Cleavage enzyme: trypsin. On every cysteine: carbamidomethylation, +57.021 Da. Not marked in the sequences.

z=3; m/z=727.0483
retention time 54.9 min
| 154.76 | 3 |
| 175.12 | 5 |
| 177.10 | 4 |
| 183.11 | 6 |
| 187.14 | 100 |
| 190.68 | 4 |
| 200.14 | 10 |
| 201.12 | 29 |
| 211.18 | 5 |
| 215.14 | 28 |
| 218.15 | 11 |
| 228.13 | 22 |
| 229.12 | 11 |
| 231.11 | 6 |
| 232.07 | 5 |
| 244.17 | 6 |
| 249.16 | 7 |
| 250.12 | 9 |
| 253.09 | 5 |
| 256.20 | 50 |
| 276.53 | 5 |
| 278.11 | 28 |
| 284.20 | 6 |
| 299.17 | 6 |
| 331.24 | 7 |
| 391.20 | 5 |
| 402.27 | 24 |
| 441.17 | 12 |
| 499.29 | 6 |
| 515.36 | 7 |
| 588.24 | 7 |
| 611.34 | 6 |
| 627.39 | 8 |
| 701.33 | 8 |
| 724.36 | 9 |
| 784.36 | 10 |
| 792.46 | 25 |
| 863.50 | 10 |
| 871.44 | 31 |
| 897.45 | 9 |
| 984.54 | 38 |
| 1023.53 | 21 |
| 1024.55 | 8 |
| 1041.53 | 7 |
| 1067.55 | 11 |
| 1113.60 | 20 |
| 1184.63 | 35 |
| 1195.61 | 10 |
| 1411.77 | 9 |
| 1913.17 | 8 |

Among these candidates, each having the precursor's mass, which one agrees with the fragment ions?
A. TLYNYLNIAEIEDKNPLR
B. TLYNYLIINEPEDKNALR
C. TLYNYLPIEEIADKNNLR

The answer is A.

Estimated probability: 99%
Ion assignments:
  175.12 y1
  499.29 y4
  627.39 y5
  871.44 y7
  984.54 y8
  1113.60 y9
  1184.63 y10
  1411.77 y12
  215.14 b2
  1195.61 b10
  187.14 a2
  200.14 int LN-CO
  228.13 int LN
  250.12 int YN-CO
  278.11 int YN
  299.17 int NIA
  391.20 int LYN
  441.17 int YNY